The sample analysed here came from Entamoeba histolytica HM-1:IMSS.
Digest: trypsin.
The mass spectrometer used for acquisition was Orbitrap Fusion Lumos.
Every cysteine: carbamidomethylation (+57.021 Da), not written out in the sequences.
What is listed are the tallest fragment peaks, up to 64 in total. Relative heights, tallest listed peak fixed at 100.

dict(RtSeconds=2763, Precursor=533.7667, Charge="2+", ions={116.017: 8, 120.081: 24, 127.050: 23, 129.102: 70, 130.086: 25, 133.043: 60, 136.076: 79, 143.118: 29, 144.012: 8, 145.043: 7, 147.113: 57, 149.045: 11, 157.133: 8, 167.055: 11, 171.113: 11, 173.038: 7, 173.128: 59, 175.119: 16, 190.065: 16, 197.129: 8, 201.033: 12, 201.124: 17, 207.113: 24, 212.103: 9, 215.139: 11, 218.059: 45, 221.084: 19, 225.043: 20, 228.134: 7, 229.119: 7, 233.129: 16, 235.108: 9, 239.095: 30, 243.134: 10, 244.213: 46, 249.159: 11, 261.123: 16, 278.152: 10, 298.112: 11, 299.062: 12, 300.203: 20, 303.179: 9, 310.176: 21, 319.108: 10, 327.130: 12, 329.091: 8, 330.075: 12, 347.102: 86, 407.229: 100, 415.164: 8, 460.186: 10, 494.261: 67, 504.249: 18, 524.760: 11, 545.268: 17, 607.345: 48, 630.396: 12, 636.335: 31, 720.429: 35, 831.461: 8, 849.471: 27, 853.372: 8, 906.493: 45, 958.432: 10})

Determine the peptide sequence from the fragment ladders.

With m/z 533.7667 and charge 2+, the precursor has a neutral mass of 1065.519 Da.

y ions: C-terminus first, starting mass water plus a proton (19.018):
y1 147.113: +128.095 = K
y2 310.176: +163.063 = Y
y3 407.229: +97.053 = P
y4 494.261: +87.032 = S
y5 607.345: +113.084 = L/I
y6 720.429: +113.084 = L/I
y7 849.471: +129.042 = E
y8 906.493: +57.022 = G
Final y -> MH+: 160.03 = C(+57.02)

b ladder, read from the N-terminal end, beginning with a proton (1.007):
b2 218.059: +217.052 = possibly C(+57.02) + G
b3 347.102: +129.043 = E
b4 460.186: +113.084 = L/I

The peptide comes out as CGEILSPYK, calculated mass 1065.516 Da. Telling L from I takes more than these masses.

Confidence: 0.99
Fragment matches:
y1 +K: 147.11
y2 +Y: 310.18
y3 +P: 407.23
y4 +S: 494.26
y5 +L: 607.35
y6 +I: 720.43
y7 +E: 849.47
y8 +G: 906.49
b2 +CG: 218.06
b3 +E: 347.10
b4 +I: 460.19
y1-H2O: 129.10
y1-NH3: 130.09
y7-H2O: 831.46
b3-H2O: 329.09
a1: 133.04
a2: 190.07
a3: 319.11
parent-H2O^2: 524.76
internal-LS-CO: 173.13
internal-LS: 201.12
internal-EI-CO: 215.14
internal-PY-CO: 233.13
internal-EI: 243.13
internal-PY: 261.12
imm Y: 136.08